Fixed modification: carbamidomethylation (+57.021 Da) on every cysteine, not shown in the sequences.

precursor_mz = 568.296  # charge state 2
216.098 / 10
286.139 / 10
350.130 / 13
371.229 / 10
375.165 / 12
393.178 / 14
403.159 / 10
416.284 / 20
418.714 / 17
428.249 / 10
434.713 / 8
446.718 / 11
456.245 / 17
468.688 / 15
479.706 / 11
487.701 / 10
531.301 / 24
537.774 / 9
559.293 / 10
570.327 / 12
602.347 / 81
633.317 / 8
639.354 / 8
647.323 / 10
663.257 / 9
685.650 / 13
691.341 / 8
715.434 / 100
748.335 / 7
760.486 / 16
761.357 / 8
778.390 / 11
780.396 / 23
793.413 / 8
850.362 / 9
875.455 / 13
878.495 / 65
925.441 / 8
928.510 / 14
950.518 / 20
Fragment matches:
mz,ion
715.434,y7
602.347,y6
878.495,y8
416.284,y4
559.293,p-H2O(2+)
403.159,b4-H2O
286.139,internal ADV
Peptide: ADAYIADVVAK
ID confidence: 90%
Calculated monoisotopic mass: 1134.5921 Da | Share of listed intensity explained: 43% | Residues the ladder does not order: A1-A3, A6-D7, V8-K11

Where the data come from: Proteolytic enzyme: trypsin. The data come from timsTOF Pro.